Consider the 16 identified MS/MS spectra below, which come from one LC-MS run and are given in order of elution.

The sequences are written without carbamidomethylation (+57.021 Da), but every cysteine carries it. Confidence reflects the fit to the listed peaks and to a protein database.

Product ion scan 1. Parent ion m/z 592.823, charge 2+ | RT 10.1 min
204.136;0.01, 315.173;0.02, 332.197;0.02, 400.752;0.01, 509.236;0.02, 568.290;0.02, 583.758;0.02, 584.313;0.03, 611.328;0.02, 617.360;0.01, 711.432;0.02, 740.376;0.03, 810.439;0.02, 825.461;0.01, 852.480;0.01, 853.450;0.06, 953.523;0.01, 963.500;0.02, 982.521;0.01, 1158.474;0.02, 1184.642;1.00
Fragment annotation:
204.136,y2
315.173,y3-NH3
332.197,y3
568.290,b5
584.313,precursor-NH3++
617.360,y6
740.376,b7
825.461,a8
853.450,b8
963.500,b9-H2O
1184.642,precursor
Candidate: NERPAATLQGK
Confidence in the match: 90%
Theoretical neutral mass: 1183.6309 Da; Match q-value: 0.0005

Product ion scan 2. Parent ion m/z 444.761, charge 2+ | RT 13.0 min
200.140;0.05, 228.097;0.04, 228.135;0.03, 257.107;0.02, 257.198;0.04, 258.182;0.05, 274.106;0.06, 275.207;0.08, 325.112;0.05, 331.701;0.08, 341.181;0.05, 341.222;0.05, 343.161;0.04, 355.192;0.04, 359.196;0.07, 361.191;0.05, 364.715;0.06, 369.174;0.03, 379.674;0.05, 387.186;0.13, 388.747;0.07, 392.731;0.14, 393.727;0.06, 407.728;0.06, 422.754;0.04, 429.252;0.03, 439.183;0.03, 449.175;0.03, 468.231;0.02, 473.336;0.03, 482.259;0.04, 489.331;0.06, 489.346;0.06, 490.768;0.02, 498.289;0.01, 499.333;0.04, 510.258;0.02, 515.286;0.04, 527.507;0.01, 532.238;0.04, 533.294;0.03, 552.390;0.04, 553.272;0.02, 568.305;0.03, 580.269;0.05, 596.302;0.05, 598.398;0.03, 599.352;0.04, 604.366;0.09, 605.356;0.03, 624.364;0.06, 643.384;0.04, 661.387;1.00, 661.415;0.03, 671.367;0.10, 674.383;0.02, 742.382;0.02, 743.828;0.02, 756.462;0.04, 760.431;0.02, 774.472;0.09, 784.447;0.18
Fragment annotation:
200.140,a2
228.135,b2
257.198,y2-H2O
258.182,y2-NH3
275.207,y2
387.186,internal IGDT
489.346,y4
596.302,b6-H2O
604.366,y5
643.384,y6-H2O
661.387,y6
756.462,y7-H2O
774.472,y7
Candidate: NIGDTLKK
Confidence in the match: 98%
Theoretical neutral mass: 887.5076 Da; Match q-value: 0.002

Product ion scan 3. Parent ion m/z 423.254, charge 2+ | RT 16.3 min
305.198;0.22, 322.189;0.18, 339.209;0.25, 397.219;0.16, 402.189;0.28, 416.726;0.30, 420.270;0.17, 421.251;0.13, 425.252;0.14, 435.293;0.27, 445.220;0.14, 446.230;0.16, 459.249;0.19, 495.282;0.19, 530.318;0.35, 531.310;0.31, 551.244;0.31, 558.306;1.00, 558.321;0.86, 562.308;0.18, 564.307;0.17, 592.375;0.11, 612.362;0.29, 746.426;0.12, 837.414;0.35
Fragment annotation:
421.251,b4
425.252,y4
530.318,a5
558.321,b5
562.308,y5
746.426,y7
Candidate: VLAHHVLG
Confidence in the match: 99%
Theoretical neutral mass: 844.4919 Da; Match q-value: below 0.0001

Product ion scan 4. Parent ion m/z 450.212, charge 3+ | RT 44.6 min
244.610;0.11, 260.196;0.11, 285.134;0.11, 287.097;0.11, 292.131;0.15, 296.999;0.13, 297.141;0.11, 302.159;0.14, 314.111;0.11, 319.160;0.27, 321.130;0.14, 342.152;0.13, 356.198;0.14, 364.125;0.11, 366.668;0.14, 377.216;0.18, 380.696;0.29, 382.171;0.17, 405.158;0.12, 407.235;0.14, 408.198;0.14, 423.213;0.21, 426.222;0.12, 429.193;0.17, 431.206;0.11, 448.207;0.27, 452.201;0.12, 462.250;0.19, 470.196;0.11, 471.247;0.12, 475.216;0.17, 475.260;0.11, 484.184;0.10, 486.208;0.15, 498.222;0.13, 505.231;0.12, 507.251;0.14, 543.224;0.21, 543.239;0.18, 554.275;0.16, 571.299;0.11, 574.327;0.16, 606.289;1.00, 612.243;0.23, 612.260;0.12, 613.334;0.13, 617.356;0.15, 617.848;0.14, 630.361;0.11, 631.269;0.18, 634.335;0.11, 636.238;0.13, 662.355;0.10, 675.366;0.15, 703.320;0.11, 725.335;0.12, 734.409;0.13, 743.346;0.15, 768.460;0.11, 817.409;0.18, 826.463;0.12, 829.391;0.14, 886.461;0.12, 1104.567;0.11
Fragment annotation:
244.610,y4-NH3++
319.160,y3
321.130,b3-H2O
342.152,internal HFG
423.213,y8-H2O++
486.208,b4
505.231,y4
543.224,b5
606.289,y5
612.260,b6-H2O
725.335,b7-H2O
743.346,b7
Candidate: SNHFGSLTWDGK
Confidence in the match: 90%
Theoretical neutral mass: 1347.6208 Da; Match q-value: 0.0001

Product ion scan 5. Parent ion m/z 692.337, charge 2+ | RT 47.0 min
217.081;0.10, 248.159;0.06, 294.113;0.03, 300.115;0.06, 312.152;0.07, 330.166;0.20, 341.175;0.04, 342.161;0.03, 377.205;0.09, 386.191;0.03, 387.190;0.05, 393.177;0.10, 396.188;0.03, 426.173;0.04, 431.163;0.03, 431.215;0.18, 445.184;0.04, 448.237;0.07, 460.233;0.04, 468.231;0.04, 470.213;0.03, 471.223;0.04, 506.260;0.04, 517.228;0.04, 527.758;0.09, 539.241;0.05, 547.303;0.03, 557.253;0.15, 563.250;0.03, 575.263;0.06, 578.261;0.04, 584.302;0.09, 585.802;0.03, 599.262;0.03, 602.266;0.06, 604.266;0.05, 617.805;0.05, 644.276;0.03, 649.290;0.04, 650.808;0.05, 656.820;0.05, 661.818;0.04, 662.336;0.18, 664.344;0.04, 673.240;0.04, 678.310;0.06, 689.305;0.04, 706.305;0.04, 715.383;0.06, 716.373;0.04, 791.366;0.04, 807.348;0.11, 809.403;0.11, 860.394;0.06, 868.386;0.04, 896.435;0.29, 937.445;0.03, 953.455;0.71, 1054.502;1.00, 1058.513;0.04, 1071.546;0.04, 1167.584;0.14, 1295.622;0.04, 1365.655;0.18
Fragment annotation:
217.081,b2
248.159,y2
312.152,b3-H2O
330.166,b3
377.205,y3
393.177,internal TGSF
431.215,b4
448.237,y4
468.231,y9-H2O++
527.758,y10++
547.303,y5
557.253,b6-H2O
575.263,b6
584.302,y11++
662.336,y6
809.403,y7
896.435,y8
953.455,y9
1054.502,y10
1167.584,y11
Candidate: SEITGSFDVAETK
Confidence in the match: 99%
Theoretical neutral mass: 1382.6565 Da; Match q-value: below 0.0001

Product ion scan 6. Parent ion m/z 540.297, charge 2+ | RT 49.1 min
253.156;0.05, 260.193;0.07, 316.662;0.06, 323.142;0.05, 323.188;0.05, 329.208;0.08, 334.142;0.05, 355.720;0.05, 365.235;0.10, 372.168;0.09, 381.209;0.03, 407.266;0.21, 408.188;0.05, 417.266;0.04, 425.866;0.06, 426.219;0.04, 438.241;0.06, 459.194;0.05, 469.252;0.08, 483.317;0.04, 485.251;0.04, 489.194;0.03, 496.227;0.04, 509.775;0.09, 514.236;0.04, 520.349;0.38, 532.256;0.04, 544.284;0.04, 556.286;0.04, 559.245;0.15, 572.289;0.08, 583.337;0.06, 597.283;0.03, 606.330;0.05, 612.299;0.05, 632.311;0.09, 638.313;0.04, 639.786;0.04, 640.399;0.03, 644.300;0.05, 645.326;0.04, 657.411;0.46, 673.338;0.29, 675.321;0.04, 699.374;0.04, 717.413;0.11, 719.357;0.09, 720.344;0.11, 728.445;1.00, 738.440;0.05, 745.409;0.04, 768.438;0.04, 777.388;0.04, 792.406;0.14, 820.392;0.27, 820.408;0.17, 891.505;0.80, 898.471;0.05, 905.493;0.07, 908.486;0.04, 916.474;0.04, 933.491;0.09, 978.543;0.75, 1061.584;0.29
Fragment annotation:
260.193,y2
329.208,y5++
334.142,b3-H2O
372.168,internal YAH
407.266,y3
469.252,internal AHLF
485.251,internal YAHL
520.349,y4
657.411,y5
673.338,b6
728.445,y6
792.406,a7
820.392,b7
891.505,y7
905.493,a8
933.491,b8
978.543,y8
Candidate: TSYAHLFLK
Confidence in the match: 99%
Theoretical neutral mass: 1078.5811 Da; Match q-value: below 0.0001

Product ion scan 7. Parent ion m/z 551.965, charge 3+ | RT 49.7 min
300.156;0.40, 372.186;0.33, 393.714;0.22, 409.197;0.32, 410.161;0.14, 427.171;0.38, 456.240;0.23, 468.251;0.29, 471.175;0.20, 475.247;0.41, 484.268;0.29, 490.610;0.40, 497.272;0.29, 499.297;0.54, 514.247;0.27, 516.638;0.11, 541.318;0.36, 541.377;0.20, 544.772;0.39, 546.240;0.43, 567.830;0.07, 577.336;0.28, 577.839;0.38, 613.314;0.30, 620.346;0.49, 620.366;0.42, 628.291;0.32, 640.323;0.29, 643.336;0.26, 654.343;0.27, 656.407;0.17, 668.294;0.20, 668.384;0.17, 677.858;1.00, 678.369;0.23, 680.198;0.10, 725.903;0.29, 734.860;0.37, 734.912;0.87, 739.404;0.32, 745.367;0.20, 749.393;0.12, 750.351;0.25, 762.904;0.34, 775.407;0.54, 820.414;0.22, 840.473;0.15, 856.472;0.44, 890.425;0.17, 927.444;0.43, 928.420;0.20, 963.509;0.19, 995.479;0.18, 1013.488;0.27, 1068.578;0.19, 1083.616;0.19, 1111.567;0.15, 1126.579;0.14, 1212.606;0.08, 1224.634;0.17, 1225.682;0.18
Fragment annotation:
300.156,b3
484.268,y9-NH3++
541.318,y10++
541.377,y5
567.830,y11-H2O++
620.346,y12++
656.407,y6
677.858,y13++
725.903,y14-NH3++
745.367,b15-H2O++
856.472,y8
927.444,b9
Candidate: DALDSAPKEADVVVPK
Confidence in the match: 90%
Theoretical neutral mass: 1652.8621 Da; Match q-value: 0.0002

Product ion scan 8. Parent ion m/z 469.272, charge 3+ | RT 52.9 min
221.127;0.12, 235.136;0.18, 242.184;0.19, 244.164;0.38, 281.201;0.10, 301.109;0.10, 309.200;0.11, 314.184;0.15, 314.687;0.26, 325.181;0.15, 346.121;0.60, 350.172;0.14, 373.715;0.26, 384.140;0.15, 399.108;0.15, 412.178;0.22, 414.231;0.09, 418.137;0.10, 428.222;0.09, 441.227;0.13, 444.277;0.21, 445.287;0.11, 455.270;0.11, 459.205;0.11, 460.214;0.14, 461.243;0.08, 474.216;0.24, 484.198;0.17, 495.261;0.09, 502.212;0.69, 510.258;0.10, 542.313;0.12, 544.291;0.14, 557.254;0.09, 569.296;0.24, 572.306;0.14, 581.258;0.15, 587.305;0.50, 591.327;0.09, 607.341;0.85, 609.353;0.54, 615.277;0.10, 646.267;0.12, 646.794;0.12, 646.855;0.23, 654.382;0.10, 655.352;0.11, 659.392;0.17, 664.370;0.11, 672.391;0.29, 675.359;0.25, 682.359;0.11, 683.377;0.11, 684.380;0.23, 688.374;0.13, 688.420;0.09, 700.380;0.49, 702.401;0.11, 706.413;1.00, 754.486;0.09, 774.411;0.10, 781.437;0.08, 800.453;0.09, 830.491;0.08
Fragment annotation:
242.184,b2
244.164,y2
346.121,internal TDE
441.227,b4-NH3
444.277,y4
459.205,internal TDEI
474.216,internal KTDE
569.296,b5-H2O
587.305,b5
607.341,y5
646.855,y11++
672.391,a6
700.380,b6
706.413,y6
781.437,b7-H2O
Candidate: IKTDEIVYSIPK
Confidence in the match: 99%
Theoretical neutral mass: 1404.7864 Da; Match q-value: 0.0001

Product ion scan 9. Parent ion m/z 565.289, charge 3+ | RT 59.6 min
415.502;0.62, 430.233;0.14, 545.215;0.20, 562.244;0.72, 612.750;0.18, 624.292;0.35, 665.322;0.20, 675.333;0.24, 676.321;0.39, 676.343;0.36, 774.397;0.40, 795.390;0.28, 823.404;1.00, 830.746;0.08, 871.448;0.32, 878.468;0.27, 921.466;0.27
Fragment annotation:
545.215,y5-NH3
562.244,y5
675.333,y6
774.397,y7
823.404,b7
871.448,y8
Candidate: WHTVLGEPVLDADNK
Confidence in the match: 90%
Theoretical neutral mass: 1692.8471 Da; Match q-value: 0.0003

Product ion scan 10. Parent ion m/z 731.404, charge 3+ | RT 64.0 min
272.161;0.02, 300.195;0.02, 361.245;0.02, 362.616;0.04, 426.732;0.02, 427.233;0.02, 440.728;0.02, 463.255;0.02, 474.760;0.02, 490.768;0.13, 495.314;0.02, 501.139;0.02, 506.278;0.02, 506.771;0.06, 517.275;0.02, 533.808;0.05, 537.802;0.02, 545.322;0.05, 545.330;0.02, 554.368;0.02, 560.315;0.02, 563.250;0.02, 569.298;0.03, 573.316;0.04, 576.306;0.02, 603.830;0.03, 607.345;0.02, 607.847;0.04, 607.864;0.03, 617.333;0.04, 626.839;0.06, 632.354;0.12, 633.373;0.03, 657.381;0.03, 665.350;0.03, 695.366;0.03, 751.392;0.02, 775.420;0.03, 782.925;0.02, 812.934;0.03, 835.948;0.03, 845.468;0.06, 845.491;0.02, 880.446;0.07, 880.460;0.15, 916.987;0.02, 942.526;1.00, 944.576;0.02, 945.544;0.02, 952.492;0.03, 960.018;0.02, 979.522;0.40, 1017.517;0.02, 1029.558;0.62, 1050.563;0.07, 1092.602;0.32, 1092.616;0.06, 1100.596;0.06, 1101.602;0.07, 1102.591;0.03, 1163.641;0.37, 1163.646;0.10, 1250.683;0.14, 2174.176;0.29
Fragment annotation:
272.161,b3
361.245,y3
440.728,b9++
463.255,y9-NH3++
506.278,y10-H2O++
506.771,y10-NH3++
537.802,b11-H2O++
545.330,y5
573.316,b12-H2O++
607.345,y12++
632.354,y6
665.350,b14-H2O++
835.948,y17++
845.468,y8
880.446,b9
942.526,y9
979.522,b10
1029.558,y10
1092.602,b11
1100.596,y11
1101.602,y11 13C
1163.641,b12
1250.683,b13
Candidate: ASILHSDGVVIASPNVSPSLTK
Confidence in the match: 99%
Theoretical neutral mass: 2191.1848 Da; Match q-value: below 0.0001

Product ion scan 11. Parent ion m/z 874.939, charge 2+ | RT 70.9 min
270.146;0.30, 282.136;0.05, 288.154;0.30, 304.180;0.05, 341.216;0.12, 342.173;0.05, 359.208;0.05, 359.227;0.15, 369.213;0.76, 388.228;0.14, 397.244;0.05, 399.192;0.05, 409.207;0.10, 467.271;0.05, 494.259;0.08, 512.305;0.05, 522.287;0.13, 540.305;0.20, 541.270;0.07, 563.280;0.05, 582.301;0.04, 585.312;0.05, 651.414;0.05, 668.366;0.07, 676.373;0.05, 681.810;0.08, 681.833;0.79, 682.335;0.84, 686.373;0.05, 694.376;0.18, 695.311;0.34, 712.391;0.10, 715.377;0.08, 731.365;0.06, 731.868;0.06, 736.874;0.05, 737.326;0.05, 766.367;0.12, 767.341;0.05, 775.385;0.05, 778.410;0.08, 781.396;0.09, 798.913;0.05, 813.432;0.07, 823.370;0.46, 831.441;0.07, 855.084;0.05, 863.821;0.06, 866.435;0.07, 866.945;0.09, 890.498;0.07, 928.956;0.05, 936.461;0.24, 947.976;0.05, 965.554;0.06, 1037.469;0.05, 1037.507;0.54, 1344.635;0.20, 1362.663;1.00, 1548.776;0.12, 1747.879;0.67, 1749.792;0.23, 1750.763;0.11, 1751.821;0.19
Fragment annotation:
270.146,b3-H2O
288.154,b3
369.213,b4-H2O
397.244,internal LSVP
540.305,internal PDITL
681.833,y12++
682.335,y12++ 13C
694.376,b7-H2O
695.311,y5
712.391,b7
731.365,y13++
731.868,y13++ 13C
766.367,y14-NH3++
813.432,b8
823.370,y7
831.441,y15++
866.435,precursor-NH3++
936.461,y8
1037.507,y9
1344.635,y12-H2O
1362.663,y12
1548.776,y14
Candidate: SLSVPDITLGANYDQR
Confidence in the match: 99%
Theoretical neutral mass: 1747.8741 Da; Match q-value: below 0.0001

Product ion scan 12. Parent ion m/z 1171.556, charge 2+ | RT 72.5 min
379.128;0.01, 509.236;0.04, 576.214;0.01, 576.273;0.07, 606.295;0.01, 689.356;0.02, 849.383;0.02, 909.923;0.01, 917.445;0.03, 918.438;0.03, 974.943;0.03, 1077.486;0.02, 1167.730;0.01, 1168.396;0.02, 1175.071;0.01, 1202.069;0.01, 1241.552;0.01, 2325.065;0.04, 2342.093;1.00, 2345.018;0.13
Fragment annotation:
509.236,b4
576.273,y5
606.295,b5
689.356,y6
849.383,b7
917.445,y16++
974.943,y17++
1077.486,b9
2342.093,precursor
Candidate: FFVDPNEDIYEGQVIGENTR
Confidence in the match: 90%
Theoretical neutral mass: 2341.0863 Da; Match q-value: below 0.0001

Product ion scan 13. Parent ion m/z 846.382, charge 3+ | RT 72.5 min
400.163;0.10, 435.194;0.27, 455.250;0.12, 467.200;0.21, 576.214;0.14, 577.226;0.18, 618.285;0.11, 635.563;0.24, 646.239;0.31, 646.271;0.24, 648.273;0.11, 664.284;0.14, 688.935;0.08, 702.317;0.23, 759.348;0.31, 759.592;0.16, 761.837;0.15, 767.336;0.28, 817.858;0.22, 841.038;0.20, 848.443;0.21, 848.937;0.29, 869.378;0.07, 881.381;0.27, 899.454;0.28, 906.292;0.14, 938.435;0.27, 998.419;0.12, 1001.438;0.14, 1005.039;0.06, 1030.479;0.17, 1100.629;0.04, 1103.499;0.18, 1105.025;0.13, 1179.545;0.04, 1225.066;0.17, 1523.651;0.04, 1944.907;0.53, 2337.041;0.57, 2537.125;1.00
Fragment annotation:
435.194,y3
576.214,b5-NH3
646.271,b6-H2O
664.284,b6
702.317,y11++
759.348,b7-H2O
761.837,b13-NH3++
869.378,y7
998.419,y8
1103.499,y18++
1944.907,y16
2337.041,y19
2537.125,precursor
Candidate: EAMFNAIVEENKYEFTGEMER
Confidence in the match: 90%
Theoretical neutral mass: 2536.1250 Da; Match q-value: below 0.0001

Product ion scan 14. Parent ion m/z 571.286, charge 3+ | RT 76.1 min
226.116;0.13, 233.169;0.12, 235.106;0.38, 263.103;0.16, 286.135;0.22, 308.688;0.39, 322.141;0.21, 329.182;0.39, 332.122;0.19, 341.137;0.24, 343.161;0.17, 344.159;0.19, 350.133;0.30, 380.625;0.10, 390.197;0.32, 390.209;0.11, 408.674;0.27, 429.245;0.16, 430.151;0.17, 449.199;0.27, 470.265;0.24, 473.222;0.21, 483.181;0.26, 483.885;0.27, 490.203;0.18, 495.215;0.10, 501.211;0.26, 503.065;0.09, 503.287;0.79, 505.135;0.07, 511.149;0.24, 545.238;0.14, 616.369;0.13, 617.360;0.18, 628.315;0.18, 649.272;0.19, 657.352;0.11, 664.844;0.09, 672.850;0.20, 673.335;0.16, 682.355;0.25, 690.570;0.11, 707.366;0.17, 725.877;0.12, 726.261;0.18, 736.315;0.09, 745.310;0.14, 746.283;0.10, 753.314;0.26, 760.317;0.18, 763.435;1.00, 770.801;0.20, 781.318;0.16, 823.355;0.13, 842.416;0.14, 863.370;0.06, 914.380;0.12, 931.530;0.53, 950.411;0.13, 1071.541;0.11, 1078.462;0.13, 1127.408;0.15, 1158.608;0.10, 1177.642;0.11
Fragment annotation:
235.106,a2
263.103,b2
308.688,y6++
322.141,a3
332.122,b3-H2O
343.161,internal ASSP
350.133,b3
390.197,y4
503.287,y5
616.369,y6
672.850,y13-H2O++
673.335,y13-NH3++
763.435,y7
781.318,b7
931.530,y9
1078.462,b10-H2O
1158.608,y12-H2O
Candidate: DFSWASSPAFILDGAK
Confidence in the match: 90%
Theoretical neutral mass: 1710.8253 Da; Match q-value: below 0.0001

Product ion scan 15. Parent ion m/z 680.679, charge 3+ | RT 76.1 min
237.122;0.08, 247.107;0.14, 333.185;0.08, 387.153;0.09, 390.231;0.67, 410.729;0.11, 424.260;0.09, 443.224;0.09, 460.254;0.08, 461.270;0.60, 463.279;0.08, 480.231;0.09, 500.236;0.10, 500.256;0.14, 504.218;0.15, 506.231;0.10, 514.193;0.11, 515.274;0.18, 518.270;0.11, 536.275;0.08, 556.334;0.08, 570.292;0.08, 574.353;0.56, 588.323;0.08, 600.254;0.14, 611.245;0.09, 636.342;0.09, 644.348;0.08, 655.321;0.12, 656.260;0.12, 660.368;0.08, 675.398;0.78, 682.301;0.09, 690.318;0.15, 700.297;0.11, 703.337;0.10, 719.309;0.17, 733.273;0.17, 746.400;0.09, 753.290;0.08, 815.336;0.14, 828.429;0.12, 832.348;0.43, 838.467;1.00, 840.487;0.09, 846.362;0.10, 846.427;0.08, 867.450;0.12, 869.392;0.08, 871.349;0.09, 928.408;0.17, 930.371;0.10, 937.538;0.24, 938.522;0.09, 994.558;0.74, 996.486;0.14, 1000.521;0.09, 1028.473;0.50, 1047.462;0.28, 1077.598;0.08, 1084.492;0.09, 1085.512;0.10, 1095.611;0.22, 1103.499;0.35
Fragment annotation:
390.231,y4
410.729,y8-H2O++
461.270,y5
556.334,y6-H2O
574.353,y6
675.398,y7
700.297,b6-H2O
746.400,y14-NH3++
815.336,b7-NH3
832.348,b7
838.467,y8
928.408,b8-NH3
937.538,y9
994.558,y10
1028.473,b9-H2O
1077.598,y11-H2O
1095.611,y11
1103.499,b10
Candidate: VDDTTWNLTGVYTIAGVSK
Confidence in the match: 99%
Theoretical neutral mass: 2039.0211 Da; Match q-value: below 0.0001

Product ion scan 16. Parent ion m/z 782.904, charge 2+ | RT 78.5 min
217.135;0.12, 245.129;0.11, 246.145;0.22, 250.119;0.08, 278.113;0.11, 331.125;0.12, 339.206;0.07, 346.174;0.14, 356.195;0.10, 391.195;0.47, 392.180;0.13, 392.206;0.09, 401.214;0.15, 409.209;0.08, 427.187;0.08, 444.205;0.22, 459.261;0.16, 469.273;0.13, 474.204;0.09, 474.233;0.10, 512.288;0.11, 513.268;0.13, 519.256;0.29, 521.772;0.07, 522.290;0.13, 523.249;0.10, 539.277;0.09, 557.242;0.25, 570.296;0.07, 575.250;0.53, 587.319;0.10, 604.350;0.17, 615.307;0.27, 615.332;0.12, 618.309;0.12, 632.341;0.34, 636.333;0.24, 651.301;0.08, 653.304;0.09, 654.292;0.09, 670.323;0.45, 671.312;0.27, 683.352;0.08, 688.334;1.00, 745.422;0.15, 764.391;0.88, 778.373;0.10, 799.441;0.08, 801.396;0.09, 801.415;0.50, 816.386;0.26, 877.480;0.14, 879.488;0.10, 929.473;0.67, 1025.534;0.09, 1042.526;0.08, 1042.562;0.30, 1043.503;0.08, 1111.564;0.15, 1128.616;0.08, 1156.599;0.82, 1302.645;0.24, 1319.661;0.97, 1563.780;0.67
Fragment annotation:
217.135,a2
245.129,b2
246.145,y2
250.119,internal NY-CO
278.113,internal NY
331.125,internal NDT
356.195,internal QIN
391.195,y3-H2O
392.180,y3-NH3
409.209,y3
444.205,internal LNDT
469.273,internal IQIN
474.204,b4
519.256,internal QINY
523.249,y4
557.242,b5-H2O
575.250,b5
636.333,y5
670.323,b6-H2O
671.312,b6-NH3
688.334,b6
764.391,y6
801.415,b7
877.480,y7
929.473,b8
1025.534,b9-NH3
1042.562,b9
1156.599,b10
1302.645,b11-NH3
1319.661,b11
Candidate: MLNDTIIQINYLN
Confidence in the match: 99%
Theoretical neutral mass: 1563.7967 Da; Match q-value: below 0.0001

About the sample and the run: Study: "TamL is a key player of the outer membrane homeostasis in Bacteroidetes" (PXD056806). The sample was prepared from Flavobacterium johnsoniae. Sample details: medium: CYE medium. Digestion of the proteins employed trypsin. The instrument was timsTOF Pro.